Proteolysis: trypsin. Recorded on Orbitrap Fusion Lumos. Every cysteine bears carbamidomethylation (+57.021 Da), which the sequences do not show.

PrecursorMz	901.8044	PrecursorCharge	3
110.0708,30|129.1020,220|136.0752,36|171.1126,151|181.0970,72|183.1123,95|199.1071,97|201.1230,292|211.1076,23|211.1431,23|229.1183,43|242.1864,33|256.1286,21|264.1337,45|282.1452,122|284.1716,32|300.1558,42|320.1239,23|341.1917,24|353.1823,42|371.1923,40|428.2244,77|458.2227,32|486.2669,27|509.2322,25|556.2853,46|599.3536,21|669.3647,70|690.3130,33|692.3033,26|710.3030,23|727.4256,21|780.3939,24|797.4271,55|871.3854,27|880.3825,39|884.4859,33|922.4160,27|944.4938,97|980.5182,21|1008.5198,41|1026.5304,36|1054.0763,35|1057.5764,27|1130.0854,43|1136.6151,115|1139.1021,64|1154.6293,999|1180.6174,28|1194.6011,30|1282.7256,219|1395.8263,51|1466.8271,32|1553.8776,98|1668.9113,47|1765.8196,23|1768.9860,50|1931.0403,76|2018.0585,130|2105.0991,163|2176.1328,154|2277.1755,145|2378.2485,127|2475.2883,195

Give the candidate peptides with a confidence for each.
{"EVPTTASSYVDSALKPLFQLQSGHK": "very strong, 99%"}

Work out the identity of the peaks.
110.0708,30 H immonium|129.1020,220 y1-18|136.0752,36 Y immonium|171.1126,151 int(PT-28)|181.0970,72 int(PT-18)|183.1123,95 unassigned|199.1071,97 int(PT)|201.1230,292 a2|211.1076,23 b2-18|211.1431,23 int(PL)|229.1183,43 b2|242.1864,33 int(LK)|256.1286,21 unassigned|264.1337,45 unassigned|282.1452,122 int(PTT-18)|284.1716,32 y2|300.1558,42 int(PTT)|320.1239,23 unassigned|341.1917,24 y3|353.1823,42 unassigned|371.1923,40 int(PTTA)|428.2244,77 y4|458.2227,32 int(PTTAS)|486.2669,27 int(PLFQ)|509.2322,25 unassigned|556.2853,46 y5|599.3536,21 int(PLFQL)|669.3647,70 y6|690.3130,33 unassigned|692.3033,26 unassigned|710.3030,23 unassigned|727.4256,21 unassigned|780.3939,24 y7-17|797.4271,55 y7|871.3854,27 unassigned|880.3825,39 unassigned|884.4859,33 y16^2+|922.4160,27 unassigned|944.4938,97 y8|980.5182,21 unassigned|1008.5198,41 unassigned|1026.5304,36 unassigned|1054.0763,35 unassigned|1057.5764,27 y9|1130.0854,43 b21-17^2+|1136.6151,115 y10-18|1139.1021,64 y21^2+|1154.6293,999 y10|1180.6174,28 y22-18^2+|1194.6011,30 unassigned|1282.7256,219 y11|1395.8263,51 y12|1466.8271,32 y13|1553.8776,98 y14|1668.9113,47 y15|1765.8196,23 unassigned|1768.9860,50 unassigned|1931.0403,76 y17|2018.0585,130 y18|2105.0991,163 y19|2176.1328,154 y20|2277.1755,145 y21|2378.2485,127 y22|2475.2883,195 y23

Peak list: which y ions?
y2, y3, y4, y5, y6, y7, y8, y9, y10, y11, y12, y13, y14, y15, y16, y17, y18, y19, y20, y21, y22 and y23.